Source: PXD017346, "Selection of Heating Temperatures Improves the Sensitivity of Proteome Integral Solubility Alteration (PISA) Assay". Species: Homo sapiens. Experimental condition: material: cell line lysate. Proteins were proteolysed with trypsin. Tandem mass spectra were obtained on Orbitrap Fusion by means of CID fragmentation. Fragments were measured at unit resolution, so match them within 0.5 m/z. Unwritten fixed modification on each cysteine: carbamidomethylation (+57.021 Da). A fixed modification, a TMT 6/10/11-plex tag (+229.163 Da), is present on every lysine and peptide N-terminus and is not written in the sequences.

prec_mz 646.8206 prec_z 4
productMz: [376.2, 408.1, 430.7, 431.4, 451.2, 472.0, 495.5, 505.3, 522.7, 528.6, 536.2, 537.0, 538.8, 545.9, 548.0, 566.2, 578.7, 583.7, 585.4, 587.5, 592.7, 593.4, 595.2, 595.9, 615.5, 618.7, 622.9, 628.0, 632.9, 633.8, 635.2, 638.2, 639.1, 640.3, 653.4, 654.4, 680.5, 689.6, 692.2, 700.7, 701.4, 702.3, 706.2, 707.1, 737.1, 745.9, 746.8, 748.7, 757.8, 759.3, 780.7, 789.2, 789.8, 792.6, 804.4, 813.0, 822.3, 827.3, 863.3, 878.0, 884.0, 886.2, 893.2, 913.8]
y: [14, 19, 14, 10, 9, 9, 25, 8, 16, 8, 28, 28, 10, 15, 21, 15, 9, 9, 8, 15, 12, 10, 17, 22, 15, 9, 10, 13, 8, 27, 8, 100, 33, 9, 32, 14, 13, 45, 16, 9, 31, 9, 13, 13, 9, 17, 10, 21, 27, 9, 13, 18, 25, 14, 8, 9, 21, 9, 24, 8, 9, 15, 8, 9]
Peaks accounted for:
* 451.2 = y3
* 566.2 = y4
* 653.4 = y5
* 654.4 = y5 isotope
* 689.6 = y11++
* 745.9 = y12++
* 792.6 = b12++
Best hit: VLGPYTFSICDTSNFSDYIR
Probability: 0.90
Alternatives: none
PTMs: only the fixed ones
Elemental formula: C114[13C]4H175N26[15N]O36S
Calculated monoisotopic mass: 2583.2518 Da
Error: +0.6 ppm
Intensity explained: 14%
Organism: Homo sapiens